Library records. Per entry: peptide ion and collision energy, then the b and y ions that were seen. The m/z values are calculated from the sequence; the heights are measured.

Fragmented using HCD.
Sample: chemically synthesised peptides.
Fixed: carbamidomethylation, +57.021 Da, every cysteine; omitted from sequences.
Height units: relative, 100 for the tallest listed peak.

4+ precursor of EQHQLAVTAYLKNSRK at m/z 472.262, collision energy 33
<mz>147.113</mz><i>18</i> "y(1)"
<mz>152.111</mz><i>1</i> "y(2)++"
<mz>249.161</mz><i>5</i> "y(6)+++"
<mz>258.108</mz><i>1</i> "b(2)"
<mz>262.117</mz><i>2</i> "b(4)++"
<mz>303.214</mz><i>1</i> "y(2)"
<mz>303.515</mz><i>1</i> "y(7)+++"
<mz>316.696</mz><i>6</i> "y(5)++"
<mz>318.659</mz><i>3</i> "b(5)++"
<mz>327.194</mz><i>1</i> "y(8)+++"
<mz>354.177</mz><i>3</i> "b(6)++"
<mz>360.877</mz><i>3</i> "y(9)+++"
<mz>373.238</mz><i>13</i> "y(6)++"
<mz>390.246</mz><i>6</i> "y(3)"
<mz>395.167</mz><i>8</i> "b(3)"
<mz>454.235</mz><i>1</i> "b(8)++"
<mz>454.769</mz><i>42</i> "y(7)++"
<mz>455.273</mz><i>17</i> "y(12)+++"
<mz>490.288</mz><i>45</i> "y(8)++"
<mz>504.289</mz><i>36</i> "y(4)"
<mz>523.226</mz><i>11</i> "b(4)"
<mz>540.812</mz><i>100</i> "y(9)++"
<mz>543.646</mz><i>2</i> "y(14)+++"
<mz>586.332</mz><i>2</i> "y(15)+++"
<mz>590.346</mz><i>54</i> "y(10)++"
<mz>625.864</mz><i>20</i> "y(11)++"
<mz>632.384</mz><i>38</i> "y(5)"
<mz>636.310</mz><i>10</i> "b(5)"
<mz>682.406</mz><i>2</i> "y(12)++"
<mz>707.347</mz><i>10</i> "b(6)"
<mz>745.468</mz><i>24</i> "y(6)"
<mz>806.416</mz><i>1</i> "b(7)"
<mz>908.531</mz><i>13</i> "y(7)"
<mz>979.568</mz><i>8</i> "y(8)"
<mz>1080.616</mz><i>5</i> "y(9)"

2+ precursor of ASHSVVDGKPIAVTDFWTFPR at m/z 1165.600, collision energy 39
<mz>175.119</mz><i>20</i> "y(1)"
<mz>272.172</mz><i>21</i> "y(2)"
<mz>296.135</mz><i>53</i> "b(3)"
<mz>383.167</mz><i>79</i> "b(4)"
<mz>419.240</mz><i>10</i> "y(3)"
<mz>482.236</mz><i>28</i> "b(5)"
<mz>520.288</mz><i>6</i> "y(4)"
<mz>581.304</mz><i>15</i> "b(6)"
<mz>696.331</mz><i>9</i> "b(7)"
<mz>706.367</mz><i>11</i> "y(5)"
<mz>853.436</mz><i>100</i> "y(6)"
<mz>881.448</mz><i>5</i> "b(9)"
<mz>968.462</mz><i>10</i> "y(7)"
<mz>1069.510</mz><i>9</i> "y(8)"
<mz>1168.579</mz><i>10</i> "y(9)"
<mz>1239.616</mz><i>13</i> "y(10)"
<mz>1352.700</mz><i>5</i> "y(11)"
<mz>1449.753</mz><i>93</i> "y(12)"
<mz>1577.848</mz><i>8</i> "y(13)"
<mz>1634.869</mz><i>31</i> "y(14)"
<mz>1749.896</mz><i>14</i> "y(15)"
<mz>1848.964</mz><i>9</i> "y(16)"

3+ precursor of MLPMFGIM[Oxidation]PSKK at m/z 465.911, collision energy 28
<mz>147.113</mz><i>3</i> "y(1)"
<mz>230.150</mz><i>2</i> "y(4)++"
<mz>245.132</mz><i>18</i> "b(2)"
<mz>275.208</mz><i>1</i> "y(2)"
<mz>303.668</mz><i>2</i> "y(5)++"
<mz>342.185</mz><i>1</i> "b(3)"
<mz>360.210</mz><i>1</i> "y(6)++"
<mz>362.240</mz><i>1</i> "y(3)"
<mz>388.720</mz><i>1</i> "y(7)++"
<mz>459.293</mz><i>20</i> "y(4)"
<mz>462.255</mz><i>9</i> "y(8)++"
<mz>527.775</mz><i>8</i> "y(9)++"
<mz>576.301</mz><i>100</i> "y(10)++"
<mz>606.328</mz><i>6</i> "y(5)"
<mz>632.843</mz><i>6</i> "y(11)++"
<mz>677.315</mz><i>1</i> "b(6)"
<mz>719.412</mz><i>2</i> "y(6)"
<mz>776.433</mz><i>10</i> "y(7)"
<mz>790.399</mz><i>1</i> "b(7)"
<mz>923.502</mz><i>24</i> "y(8)"
<mz>1054.542</mz><i>6</i> "y(9)"

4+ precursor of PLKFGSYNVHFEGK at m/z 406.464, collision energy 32
<mz>147.113</mz><i>28</i> "y(1)"
<mz>204.134</mz><i>100</i> "y(2)"
<mz>211.144</mz><i>20</i> "b(2)"
<mz>309.156</mz><i>23</i> "y(5)++"
<mz>333.177</mz><i>32</i> "y(3)"
<mz>358.690</mz><i>6</i> "y(6)++"
<mz>381.870</mz><i>11</i> "b(10)+++"
<mz>415.711</mz><i>11</i> "y(7)++"
<mz>454.237</mz><i>15</i> "b(8)++"
<mz>471.570</mz><i>11</i> "y(12)+++"
<mz>473.907</mz><i>11</i> "b(12)+++"
<mz>480.245</mz><i>80</i> "y(4)"
<mz>497.243</mz><i>18</i> "y(8)++"
<mz>503.771</mz><i>8</i> "b(9)++"
<mz>540.759</mz><i>21</i> "y(9)++"
<mz>569.270</mz><i>27</i> "y(10)++"
<mz>572.301</mz><i>13</i> "b(10)++"
<mz>617.304</mz><i>67</i> "y(5)"
<mz>642.804</mz><i>30</i> "y(11)++"
<mz>706.852</mz><i>7</i> "y(12)++"
<mz>716.373</mz><i>15</i> "y(6)"
<mz>793.424</mz><i>7</i> "b(7)"
<mz>830.416</mz><i>26</i> "y(7)"
<mz>907.467</mz><i>21</i> "b(8)"
<mz>993.479</mz><i>10</i> "y(8)"
<mz>1006.536</mz><i>6</i> "b(9)"
<mz>1080.511</mz><i>6</i> "y(9)"
<mz>1137.532</mz><i>14</i> "y(10)"